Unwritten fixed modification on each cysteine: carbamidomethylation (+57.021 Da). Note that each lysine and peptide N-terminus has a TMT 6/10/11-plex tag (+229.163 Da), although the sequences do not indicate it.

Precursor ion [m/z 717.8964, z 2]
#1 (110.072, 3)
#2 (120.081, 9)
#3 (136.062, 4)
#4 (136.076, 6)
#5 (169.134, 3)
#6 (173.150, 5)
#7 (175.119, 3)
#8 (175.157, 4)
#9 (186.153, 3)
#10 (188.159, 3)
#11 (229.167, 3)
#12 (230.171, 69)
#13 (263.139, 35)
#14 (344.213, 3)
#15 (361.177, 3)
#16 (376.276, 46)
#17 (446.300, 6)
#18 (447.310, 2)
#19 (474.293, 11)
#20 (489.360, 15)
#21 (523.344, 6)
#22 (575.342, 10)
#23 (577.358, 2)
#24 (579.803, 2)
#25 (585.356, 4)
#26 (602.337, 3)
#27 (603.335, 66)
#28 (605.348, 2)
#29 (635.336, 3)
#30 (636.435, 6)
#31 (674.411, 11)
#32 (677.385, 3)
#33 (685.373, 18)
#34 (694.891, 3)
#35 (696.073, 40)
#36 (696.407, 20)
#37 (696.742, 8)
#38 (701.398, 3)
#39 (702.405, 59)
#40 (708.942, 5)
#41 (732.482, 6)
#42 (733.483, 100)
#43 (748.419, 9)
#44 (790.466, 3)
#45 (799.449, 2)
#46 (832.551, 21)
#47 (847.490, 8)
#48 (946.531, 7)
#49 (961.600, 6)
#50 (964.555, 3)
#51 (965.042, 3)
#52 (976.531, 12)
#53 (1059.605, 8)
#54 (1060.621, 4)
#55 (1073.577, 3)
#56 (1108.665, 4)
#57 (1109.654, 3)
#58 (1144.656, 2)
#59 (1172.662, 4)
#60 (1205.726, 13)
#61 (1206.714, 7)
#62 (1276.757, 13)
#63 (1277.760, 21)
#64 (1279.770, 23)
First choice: ANYGLVEPVPF (55%)
Explained peaks:
#1 (110.072, 3) "?"
#2 (120.081, 9) "imm. F"
#3 (136.062, 4) "?"
#4 (136.076, 6) "imm. Y"
#5 (169.134, 3) "?"
#6 (173.150, 5) "?"
#7 (175.119, 3) "?"
#8 (175.157, 4) "?"
#9 (186.153, 3) "?"
#10 (188.159, 3) "?"
#11 (229.167, 3) "?"
#12 (230.171, 69) "whole tag"
#13 (263.139, 35) "y2"
#14 (344.213, 3) "?"
#15 (361.177, 3) "?"
#16 (376.276, 46) "?"
#17 (446.300, 6) "?"
#18 (447.310, 2) "?"
#19 (474.293, 11) "?"
#20 (489.360, 15) "?"
#21 (523.344, 6) "?"
#22 (575.342, 10) "?"
#23 (577.358, 2) "?"
#24 (579.803, 2) "?"
#25 (585.356, 4) "?"
#26 (602.337, 3) "?"
#27 (603.335, 66) "?"
#28 (605.348, 2) "?"
#29 (635.336, 3) "b4"
#30 (636.435, 6) "?"
#31 (674.411, 11) "?"
#32 (677.385, 3) "?"
#33 (685.373, 18) "?"
#34 (694.891, 3) "?"
#35 (696.073, 40) "?"
#36 (696.407, 20) "?"
#37 (696.742, 8) "?"
#38 (701.398, 3) "?"
#39 (702.405, 59) "?"
#40 (708.942, 5) "?"
#41 (732.482, 6) "?"
#42 (733.483, 100) "?"
#43 (748.419, 9) "b5"
#44 (790.466, 3) "?"
#45 (799.449, 2) "?"
#46 (832.551, 21) "?"
#47 (847.490, 8) "b6"
#48 (946.531, 7) "?"
#49 (961.600, 6) "?"
#50 (964.555, 3) "?"
#51 (965.042, 3) "?"
#52 (976.531, 12) "b7"
#53 (1059.605, 8) "?"
#54 (1060.621, 4) "?"
#55 (1073.577, 3) "b8"
#56 (1108.665, 4) "?"
#57 (1109.654, 3) "?"
#58 (1144.656, 2) "a9"
#59 (1172.662, 4) "b9"
#60 (1205.726, 13) "?"
#61 (1206.714, 7) "?"
#62 (1276.757, 13) "?"
#63 (1277.760, 21) "?"
#64 (1279.770, 23) "?"

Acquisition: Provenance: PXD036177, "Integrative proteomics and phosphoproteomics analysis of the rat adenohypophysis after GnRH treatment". Taxonomy: Rattus norvegicus. Sample details: material: adenohypophysis; multiplexed conditions: negative control and GnRH (gonadorelin) treated. Digestion enzyme: trypsin. Which instrument and fragmentation? Q Exactive HF and HCD.